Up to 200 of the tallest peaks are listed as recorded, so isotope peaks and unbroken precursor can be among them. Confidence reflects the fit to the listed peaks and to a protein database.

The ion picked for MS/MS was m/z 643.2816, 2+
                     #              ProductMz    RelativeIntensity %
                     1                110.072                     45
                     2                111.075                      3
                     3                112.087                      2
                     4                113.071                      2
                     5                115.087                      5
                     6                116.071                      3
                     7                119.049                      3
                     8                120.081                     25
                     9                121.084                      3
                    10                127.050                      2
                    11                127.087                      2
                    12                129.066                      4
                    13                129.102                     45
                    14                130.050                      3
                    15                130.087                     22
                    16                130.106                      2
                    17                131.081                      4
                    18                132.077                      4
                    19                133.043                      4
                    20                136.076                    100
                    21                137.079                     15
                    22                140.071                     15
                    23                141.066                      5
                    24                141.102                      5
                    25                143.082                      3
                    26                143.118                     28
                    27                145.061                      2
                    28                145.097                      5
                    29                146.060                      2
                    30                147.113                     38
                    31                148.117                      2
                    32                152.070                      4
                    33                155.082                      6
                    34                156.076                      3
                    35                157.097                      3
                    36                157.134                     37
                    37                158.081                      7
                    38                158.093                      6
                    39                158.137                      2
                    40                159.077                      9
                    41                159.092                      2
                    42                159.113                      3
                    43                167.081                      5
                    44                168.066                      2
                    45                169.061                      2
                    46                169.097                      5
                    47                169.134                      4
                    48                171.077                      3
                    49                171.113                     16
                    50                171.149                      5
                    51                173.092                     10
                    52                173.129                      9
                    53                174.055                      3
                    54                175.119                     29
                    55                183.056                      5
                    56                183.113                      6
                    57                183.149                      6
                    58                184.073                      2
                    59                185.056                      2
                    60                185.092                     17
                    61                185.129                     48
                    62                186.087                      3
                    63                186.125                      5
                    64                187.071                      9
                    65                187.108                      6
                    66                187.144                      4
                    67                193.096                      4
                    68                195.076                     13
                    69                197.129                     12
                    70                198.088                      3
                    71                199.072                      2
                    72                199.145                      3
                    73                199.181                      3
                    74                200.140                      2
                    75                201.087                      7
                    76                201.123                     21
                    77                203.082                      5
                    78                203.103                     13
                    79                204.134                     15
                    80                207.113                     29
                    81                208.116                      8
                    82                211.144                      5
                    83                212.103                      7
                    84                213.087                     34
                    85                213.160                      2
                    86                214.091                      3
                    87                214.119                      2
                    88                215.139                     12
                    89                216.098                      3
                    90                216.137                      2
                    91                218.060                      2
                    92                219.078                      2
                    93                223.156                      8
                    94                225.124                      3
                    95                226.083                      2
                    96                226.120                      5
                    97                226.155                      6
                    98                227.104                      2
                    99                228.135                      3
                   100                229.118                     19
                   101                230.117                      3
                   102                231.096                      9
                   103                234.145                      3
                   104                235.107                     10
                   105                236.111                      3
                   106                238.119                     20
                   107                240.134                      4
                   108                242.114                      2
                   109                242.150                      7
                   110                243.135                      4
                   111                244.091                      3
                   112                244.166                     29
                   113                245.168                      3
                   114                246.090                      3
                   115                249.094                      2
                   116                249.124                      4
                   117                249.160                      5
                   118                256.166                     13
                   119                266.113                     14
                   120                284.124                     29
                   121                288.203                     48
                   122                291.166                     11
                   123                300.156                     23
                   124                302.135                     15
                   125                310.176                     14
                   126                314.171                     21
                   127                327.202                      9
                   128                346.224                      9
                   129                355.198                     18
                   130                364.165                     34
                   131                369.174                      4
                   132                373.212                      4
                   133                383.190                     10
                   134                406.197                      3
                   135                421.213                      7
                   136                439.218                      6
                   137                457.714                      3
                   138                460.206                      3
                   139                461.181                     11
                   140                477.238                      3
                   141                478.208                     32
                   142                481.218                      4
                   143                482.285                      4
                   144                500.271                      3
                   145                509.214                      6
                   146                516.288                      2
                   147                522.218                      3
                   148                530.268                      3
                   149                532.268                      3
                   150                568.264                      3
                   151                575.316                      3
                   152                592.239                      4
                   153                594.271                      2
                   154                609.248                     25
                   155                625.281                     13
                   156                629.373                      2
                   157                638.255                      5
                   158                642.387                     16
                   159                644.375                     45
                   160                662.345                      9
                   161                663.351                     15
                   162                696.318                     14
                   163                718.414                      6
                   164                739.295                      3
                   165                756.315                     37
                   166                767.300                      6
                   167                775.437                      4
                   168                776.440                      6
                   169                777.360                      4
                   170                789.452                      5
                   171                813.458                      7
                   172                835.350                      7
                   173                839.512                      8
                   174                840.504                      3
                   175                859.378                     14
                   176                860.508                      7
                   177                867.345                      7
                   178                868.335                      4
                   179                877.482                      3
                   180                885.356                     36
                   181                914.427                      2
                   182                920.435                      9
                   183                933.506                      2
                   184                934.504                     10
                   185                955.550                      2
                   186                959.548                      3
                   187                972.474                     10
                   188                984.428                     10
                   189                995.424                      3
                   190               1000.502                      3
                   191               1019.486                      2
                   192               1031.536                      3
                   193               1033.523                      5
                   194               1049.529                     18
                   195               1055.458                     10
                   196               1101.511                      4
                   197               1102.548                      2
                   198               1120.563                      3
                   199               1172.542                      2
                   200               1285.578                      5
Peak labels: 120.081 [immonium F], 121.084 [immonium F 13C], 129.102 [y1-H2O], 130.087 [y1-NH3], 130.106 [y1-H2O 13C], 133.043 [immonium C(cam)], 147.113 [y1], 148.117 [y1 13C], 186.125 [y2-H2O], 187.108 [y2-NH3], 203.103 [a2], 204.134 [y2], 213.087 [b2-H2O], 214.091 [b2-H2O 13C], 231.096 [b2], 284.124 [b3-H2O], 300.156 [int AVE], 302.135 [b3], 364.165 [y3], 383.190 [b4-H2O], 461.181 [y4-NH3], 478.208 [y4], 609.248 [y5], 739.295 [y6-NH3], 756.315 [y6], 867.345 [y7-H2O], 868.335 [y7-NH3], 885.356 [y7], 984.428 [y8], 1055.458 [y9]
Putative peptide: ETAVEFMNC[Carbamidomethyl]GK
Match confidence: 0.99
Alternative assignments: nothing close
Calculated mass: 1284.5479 Da | Precursor error: +0.6 ppm | Cleavages seen: 9 of 10 | Measured neutral mass: 1284.549 Da

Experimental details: Species in the dataset: Spodoptera frugiperda and Trichoplusia ni. The sample: strain: Sf21; material: cells; extract: tryptic peptides, high pH reversed-phase prefractionated; method: MaxQuant Andromeda peak list, HCD FTMS. Proteins were proteolysed with trypsin. Charge deconvolution was applied to those fragments whose charge was readable.